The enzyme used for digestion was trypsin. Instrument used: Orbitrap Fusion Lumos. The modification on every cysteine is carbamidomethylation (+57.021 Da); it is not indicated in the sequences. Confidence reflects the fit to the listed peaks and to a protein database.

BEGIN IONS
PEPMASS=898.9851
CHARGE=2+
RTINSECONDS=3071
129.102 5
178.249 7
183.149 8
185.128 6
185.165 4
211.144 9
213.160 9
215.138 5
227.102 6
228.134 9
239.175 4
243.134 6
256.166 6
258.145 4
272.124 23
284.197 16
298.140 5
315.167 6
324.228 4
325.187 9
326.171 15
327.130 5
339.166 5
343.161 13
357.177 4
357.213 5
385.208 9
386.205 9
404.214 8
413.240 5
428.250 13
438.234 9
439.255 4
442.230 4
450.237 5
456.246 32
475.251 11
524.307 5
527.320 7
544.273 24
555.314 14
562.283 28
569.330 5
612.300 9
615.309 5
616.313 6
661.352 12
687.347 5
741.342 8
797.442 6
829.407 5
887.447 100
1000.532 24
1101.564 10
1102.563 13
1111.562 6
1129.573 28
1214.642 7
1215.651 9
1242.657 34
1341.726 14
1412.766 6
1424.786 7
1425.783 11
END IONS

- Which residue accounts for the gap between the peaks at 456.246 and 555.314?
  The interval measures 99.068 and matches valine (V), residue mass 99.068.

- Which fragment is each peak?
  y(3) at 404.214, y(4) at 475.251, y(5) at 562.283, y(6) at 661.352, y(8) at 887.447, y(9) at 1000.532, y(10) at 1129.573, y(11) at 1242.657, y(12) at 1341.726, y(13) at 1412.766, b(3) at 272.124, b(4) at 385.208, b(5) at 456.246, b(6) at 555.314, b(8) at 797.442, y(1)-H2O at 129.102, y(2)-H2O at 258.145, y(3)-H2O at 386.205, y(5)-H2O at 544.273, y(10)-H2O at 1111.562, b(5)-H2O at 438.234, a(4) at 357.213, a(5) at 428.250, a(6) at 527.320, int IP-CO at 183.149, int LA at 185.128, int VL-CO at 185.165, int IP at 211.144, int VL at 213.160, int LE-CO at 215.138, int PE at 227.102, int LE at 243.134, int VLA at 284.197, int PEV at 326.171, int AVLE at 413.240, int IPEV at 439.255, int PEVSAQ at 612.300

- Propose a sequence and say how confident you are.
  GDVLAVLEIPEVSAQEK (near certain, 99%)

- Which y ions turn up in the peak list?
  y3, y4, y5, y6, y8, y9, y10, y11, y12 and y13.

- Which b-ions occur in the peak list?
  b3, b4, b5, b6 and b8.